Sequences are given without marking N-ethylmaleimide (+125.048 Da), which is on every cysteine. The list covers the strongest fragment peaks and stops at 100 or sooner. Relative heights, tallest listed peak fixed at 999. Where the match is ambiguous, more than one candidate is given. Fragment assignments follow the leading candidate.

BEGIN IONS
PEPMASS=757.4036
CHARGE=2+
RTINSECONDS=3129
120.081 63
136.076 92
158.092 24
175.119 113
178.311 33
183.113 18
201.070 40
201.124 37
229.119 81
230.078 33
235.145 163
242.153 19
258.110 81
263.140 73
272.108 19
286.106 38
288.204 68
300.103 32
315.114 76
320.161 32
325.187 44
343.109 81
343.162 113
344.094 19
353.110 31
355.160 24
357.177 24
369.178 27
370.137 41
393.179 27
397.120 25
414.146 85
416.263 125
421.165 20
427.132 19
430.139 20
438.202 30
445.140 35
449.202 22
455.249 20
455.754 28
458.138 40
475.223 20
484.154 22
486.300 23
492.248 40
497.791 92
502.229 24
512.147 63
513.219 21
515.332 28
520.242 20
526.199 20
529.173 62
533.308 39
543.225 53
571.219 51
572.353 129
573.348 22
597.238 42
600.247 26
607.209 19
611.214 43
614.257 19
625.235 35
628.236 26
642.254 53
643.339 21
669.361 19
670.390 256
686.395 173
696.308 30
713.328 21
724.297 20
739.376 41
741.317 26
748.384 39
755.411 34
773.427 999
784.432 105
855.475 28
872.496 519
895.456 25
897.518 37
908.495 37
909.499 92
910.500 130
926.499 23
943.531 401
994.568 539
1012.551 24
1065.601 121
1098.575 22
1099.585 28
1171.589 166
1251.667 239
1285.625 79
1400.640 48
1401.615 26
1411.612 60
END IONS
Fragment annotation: 175.119 = y1, 288.204 = y2, 486.300 = y4, 670.390 = y6, 784.432 = y7, 897.518 = y8, 994.568 = y9, 497.791 = y9^2+, 1065.601 = y10, 533.308 = y10^2+, 1251.667 = y12, 263.140 = b2, 320.161 = b3, 449.202 = b4, 520.242 = b5, 158.092 = y1-NH3, 502.229 = b5-H2O, 235.145 = a2, 492.248 = a5, 258.110 = internal GEA, 325.187 = internal PLN, 355.160 = internal GEAP, 357.177 = internal VGEA, 136.076 = imm. Y
Rank 1: YVGEAPLNPSPTLR
Posterior probability: 99%
Modifications: none
Matched intensity: 31%
Cleavages seen: 10 of 13
Observed mass: 1512.793 Da
Residues whose order the peaks leave open: Y1-V2, P9-S10, P11-T12
Apparently also in the isolation window: LDNCAVSNGVQIR (2+, m/z 757.37): 229.119 = b2, 343.162 = b3, 416.263 = y3, 515.332 = y4, 571.219 = b4, 572.353 = y5, 642.254 = b5, 686.395 = y6, 773.427 = y7, 872.496 = y8, 943.531 = y9, 1171.589 = y10

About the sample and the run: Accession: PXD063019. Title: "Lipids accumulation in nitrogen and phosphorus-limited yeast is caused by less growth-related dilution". Species listed for the study: Yarrowia lipolytica and Rhodotorula toruloides. Proteins were subjected to digestion with trypsin. For these spectra the fragmentation method was HCD.